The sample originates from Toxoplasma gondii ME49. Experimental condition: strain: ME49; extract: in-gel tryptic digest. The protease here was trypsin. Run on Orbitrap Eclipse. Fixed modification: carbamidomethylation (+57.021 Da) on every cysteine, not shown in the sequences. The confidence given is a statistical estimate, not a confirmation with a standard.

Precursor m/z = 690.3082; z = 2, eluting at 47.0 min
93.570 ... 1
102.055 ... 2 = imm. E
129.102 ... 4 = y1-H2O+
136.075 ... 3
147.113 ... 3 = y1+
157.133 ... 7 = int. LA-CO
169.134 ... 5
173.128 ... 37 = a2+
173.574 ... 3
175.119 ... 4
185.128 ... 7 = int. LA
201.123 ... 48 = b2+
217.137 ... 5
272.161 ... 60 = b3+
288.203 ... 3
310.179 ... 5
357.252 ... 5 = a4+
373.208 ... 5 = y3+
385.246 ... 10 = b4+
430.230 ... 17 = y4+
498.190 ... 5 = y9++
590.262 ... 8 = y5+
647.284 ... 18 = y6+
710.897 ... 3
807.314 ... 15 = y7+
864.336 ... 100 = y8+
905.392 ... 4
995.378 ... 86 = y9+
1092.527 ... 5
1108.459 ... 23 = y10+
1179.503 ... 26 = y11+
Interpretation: SLALMGCGCGPEK (0.99)
Theoretical neutral mass: 1378.6043 Da
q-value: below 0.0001
Organism: Toxoplasma gondii
Order not shown by the fragments: S1-L2, P11-E12